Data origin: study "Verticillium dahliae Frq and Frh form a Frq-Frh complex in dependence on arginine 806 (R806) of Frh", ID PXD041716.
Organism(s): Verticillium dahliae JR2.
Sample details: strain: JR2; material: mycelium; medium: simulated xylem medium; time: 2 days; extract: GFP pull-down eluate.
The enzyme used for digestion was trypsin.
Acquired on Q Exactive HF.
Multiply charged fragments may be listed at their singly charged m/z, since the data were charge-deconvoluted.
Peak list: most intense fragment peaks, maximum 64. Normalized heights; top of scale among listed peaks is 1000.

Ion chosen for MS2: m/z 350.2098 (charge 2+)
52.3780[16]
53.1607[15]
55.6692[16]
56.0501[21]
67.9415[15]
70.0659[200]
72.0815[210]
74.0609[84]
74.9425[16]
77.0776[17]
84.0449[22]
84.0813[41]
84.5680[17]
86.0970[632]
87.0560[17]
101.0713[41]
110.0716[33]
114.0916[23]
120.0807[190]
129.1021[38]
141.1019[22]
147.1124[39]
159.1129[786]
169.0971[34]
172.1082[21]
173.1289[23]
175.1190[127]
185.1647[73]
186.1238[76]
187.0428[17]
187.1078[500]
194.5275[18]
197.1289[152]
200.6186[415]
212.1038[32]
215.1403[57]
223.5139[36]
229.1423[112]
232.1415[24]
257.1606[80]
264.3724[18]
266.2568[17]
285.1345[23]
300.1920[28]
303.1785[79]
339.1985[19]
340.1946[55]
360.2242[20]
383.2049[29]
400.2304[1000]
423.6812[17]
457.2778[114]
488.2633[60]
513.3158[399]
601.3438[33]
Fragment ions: 175.1190 y(1) | 232.1415 y(2) | 303.1785 y(3) | 400.2304 y(4) | 200.6186 y(4)++ | 513.3158 y(5) | 257.1606 y(5)++ | 187.1078 b(2) | 300.1920 b(3) | 383.2049 y(4)-NH3 | 169.0971 b(2)-H2O | 159.1129 a(2) | 70.0659 Imm-P | 72.0815 Imm-V | 86.0970 Imm-L/I
Hits:
* SVLPAGR | high
Mods: none
Monoisotopic mass: 698.4075 Da
Intensity explained: 73%
Neutral mass: 698.405 Da
Cleavage: one end was not made by the enzyme